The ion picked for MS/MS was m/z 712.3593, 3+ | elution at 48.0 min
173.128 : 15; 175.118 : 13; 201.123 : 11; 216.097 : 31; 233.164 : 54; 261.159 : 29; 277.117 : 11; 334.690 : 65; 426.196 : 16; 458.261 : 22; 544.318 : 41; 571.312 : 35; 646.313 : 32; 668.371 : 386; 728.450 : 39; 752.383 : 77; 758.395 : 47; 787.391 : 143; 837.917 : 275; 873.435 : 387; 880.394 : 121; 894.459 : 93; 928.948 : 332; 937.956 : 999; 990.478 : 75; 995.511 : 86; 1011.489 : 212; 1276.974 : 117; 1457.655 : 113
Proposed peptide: LFEATAGTVIDTPEPPAIDR with a sodium ion in place of a proton (+21.982 Da) (unlocalised)
Certainty: 90%
Source protein: Glutamate ABC transporter,substrate-binding protein (gluB, A0AAI9EJK9) | Species: Clavibacter nebraskensis
Peak annotations: int(TV-CO) (173.128); y1 (175.118); int(TV) (201.123); a2 (233.164); b2 (261.159); int(FE) (277.117); y6^2 (334.690); y5 (571.312); y6 (668.371); y15^2 (787.391); y16^2 (837.917); y17^2 (873.435); y8 (894.459); y18-H2O^2 (928.948); y18^2 (937.956); y9 (995.511); y19^2 (1011.489)

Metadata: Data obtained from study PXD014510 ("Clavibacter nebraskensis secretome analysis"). Organism of origin: Clavibacter nebraskensis NCPPB 2581. Experimental condition: material: bacterial secretome; strain: DOAB232 (weakly aggressive); medium: tomato xylem sap (non-host). Proteolysis: trypsin. Run on Q Exactive.